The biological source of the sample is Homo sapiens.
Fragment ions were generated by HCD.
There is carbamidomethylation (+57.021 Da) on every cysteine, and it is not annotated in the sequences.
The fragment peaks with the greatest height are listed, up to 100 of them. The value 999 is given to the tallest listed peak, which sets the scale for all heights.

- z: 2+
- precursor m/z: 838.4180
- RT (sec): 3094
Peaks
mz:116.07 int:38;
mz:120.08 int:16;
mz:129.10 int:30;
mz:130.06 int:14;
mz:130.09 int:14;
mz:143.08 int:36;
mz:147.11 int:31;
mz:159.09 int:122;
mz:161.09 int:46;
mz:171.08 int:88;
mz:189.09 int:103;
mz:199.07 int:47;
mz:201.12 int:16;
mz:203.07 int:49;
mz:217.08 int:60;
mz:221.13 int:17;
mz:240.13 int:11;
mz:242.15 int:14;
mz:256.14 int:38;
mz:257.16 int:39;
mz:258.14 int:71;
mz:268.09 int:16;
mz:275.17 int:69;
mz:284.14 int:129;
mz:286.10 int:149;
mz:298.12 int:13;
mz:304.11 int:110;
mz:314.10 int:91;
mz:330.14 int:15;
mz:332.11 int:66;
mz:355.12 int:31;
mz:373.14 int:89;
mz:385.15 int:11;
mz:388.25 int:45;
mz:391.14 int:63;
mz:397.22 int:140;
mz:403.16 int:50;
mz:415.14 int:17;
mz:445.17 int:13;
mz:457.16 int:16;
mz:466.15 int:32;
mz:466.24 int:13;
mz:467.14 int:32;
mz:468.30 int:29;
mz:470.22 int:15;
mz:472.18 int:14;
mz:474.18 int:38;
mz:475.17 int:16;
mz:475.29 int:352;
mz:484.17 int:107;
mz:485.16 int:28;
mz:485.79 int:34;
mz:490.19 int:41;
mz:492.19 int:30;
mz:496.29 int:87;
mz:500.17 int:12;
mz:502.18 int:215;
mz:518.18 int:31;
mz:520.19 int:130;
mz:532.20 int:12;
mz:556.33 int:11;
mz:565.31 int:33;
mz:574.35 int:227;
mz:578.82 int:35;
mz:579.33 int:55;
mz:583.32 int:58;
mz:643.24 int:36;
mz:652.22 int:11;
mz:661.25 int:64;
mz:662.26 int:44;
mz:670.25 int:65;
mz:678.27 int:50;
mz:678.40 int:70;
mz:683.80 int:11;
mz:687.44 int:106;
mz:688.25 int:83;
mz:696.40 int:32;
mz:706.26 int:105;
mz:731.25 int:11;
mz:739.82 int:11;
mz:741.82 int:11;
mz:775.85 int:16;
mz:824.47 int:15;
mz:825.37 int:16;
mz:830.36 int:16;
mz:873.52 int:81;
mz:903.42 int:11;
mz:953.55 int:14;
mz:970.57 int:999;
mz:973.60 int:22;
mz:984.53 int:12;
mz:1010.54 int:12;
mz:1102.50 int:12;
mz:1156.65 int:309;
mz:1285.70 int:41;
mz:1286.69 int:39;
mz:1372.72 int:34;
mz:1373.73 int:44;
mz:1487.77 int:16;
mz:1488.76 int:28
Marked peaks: 129.10 is y1-H2O | 130.09 is y1-NH3 | 147.11 is y1 | 159.09 is Imm-W | 161.09 is a2 | 171.08 is b2-H2O | 189.09 is b2 | 199.07 is int TD-H2O | 201.12 is int SI | 203.07 is int DS | 217.08 is int TD | 242.15 is int IQ | 256.14 is int WP-CO | 257.16 is y2-H2O | 258.14 is y2-NH3 | 275.17 is y2 | 284.14 is int WP | 286.10 is b3-H2O | 304.11 is b3 | 314.10 is int DSE-H2O | 332.11 is int DSE | 373.14 is b4-H2O | 385.15 is int SEW-H2O | 388.25 is y3 | 391.14 is b4 | 397.22 is int PWI | 403.16 is int SEW | 470.22 is int WPW | 475.29 is y4 | 485.79 is y8++ | 492.19 is a5 | 496.29 is int PWIV | 502.18 is b5-H2O | 518.18 is int DSEW | 520.19 is b5 | 574.35 is y5 | 578.82 is y9++ | 678.27 is a6 | 687.44 is y6 | 688.25 is b6-H2O | 696.40 is int PWIVSI | 706.26 is b6 | 873.52 is y7 | 953.55 is y8-NH3 | 970.57 is y8 | 1156.65 is y9 | 1285.70 is y10 | 1372.72 is y11 | 1373.73 is y11 13C
Proposed sequence: STDSEWPWIVSIQK
Estimated probability: 0.99
Runners-up: n/a
Chemical formula: C77H114N18O24 | Monoisotopic mass: 1674.8253 Da | Precursor mass error: -2.3 ppm | Taxon: Homo sapiens | Residues the ladder does not order: S1-T2